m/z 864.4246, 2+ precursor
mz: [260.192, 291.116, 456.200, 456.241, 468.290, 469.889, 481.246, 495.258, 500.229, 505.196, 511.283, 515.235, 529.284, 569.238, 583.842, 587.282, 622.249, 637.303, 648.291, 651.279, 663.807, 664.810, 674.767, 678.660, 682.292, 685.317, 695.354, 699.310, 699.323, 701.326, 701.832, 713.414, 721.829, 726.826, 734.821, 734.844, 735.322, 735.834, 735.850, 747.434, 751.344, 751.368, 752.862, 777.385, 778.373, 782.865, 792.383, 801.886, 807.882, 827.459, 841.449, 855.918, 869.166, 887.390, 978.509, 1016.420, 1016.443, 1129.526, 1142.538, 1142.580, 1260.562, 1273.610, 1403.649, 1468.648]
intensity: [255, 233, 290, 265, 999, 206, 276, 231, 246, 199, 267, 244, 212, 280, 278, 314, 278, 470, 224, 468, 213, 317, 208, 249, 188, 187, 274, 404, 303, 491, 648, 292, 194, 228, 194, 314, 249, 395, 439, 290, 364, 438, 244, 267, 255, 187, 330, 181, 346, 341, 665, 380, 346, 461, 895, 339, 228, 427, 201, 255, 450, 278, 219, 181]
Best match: LNVEMYHEIMHALK
Est. probability: 99%
Also possible: none
Modifications: none | Molecular formula: C77H122N20O21S2 | Mass error: -10.9 ppm | Explained intensity: 39% | Cleavage: one end was not made by the enzyme | Stretches of unproven order: N2-V3, L13-K14
Labelled peaks: y2 at 260.192 | y4 at 468.290 | y7 at 841.449 | y8 at 978.509 | y11 2+ at 701.326 | y13 2+ at 807.882 | b4 at 456.241 | b5 at 587.282 | b7 at 887.390 | b8 at 1016.443 | b9 at 1129.526 | b10 at 1260.562 | b11 2+ at 699.323 | b12 at 1468.648 | b12 2+ at 734.844 | y8-NH3 2+ at 481.246 | b13-NH3 2+ at 782.865 | prec-NH3 2+ at 855.918 | y11 2+ isotope at 701.832

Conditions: Washed sperm were sonicated in lysis buffer, and protein was quantified by BCA and digested with trypsin. Peptides were separated on a 25 cm C18 column with a nanoElute UHPLC and analysed label-free on a timsTOF Pro in PASEF mode. Recorded for this sample: organism: Macaca fascicularis; material: sperm. For digestion, trypsin was used. MS used: timsTOF Pro.